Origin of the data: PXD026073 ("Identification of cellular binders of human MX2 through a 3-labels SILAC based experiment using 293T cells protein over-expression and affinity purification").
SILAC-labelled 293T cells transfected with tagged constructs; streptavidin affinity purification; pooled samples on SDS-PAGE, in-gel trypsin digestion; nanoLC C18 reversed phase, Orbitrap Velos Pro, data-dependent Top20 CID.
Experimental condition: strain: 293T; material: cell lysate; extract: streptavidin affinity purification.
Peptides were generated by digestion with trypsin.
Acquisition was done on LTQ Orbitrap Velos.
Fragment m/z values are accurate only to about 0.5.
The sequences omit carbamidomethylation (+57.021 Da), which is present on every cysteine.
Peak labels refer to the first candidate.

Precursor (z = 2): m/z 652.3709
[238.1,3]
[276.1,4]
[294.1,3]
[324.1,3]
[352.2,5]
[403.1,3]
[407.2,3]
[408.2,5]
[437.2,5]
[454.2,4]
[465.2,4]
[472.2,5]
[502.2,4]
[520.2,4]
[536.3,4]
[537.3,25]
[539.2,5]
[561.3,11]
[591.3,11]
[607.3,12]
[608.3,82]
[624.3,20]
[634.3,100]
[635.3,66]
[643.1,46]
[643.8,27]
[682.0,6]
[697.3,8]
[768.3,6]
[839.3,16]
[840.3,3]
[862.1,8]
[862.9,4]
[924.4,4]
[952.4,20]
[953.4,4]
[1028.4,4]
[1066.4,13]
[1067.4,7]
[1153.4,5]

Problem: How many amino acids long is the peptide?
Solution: The peptide is 11 residues long.

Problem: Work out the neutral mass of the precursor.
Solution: From (m/z − 1.00728) × 2 we get 1302.727 Da.

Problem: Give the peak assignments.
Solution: [(238.1, "y2"), (352.2, "y3"), (465.2, "y4"), (536.3, "y5"), (607.3, "y6"), (1028.4, "y9"), (276.1, "b2"), (697.3, "b5"), (768.3, "b6"), (839.3, "b7"), (952.4, "b8"), (1066.4, "b9"), (1153.4, "b10"), (924.4, "a8"), (643.1, "p-18^2+"), (840.3, "b7 M+1"), (953.4, "b8 M+1"), (1067.4, "b9 M+1")]

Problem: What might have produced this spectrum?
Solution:
* LR(+6)EYEAALNSK(+4) [very likely]

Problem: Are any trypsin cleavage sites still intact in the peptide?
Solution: Zero.

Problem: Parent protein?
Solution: Lamin-B1 (LMNB1, P20700), residues 135 to 145.

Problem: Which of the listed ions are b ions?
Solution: b2, b5, b6, b7, b8, b9 and b10.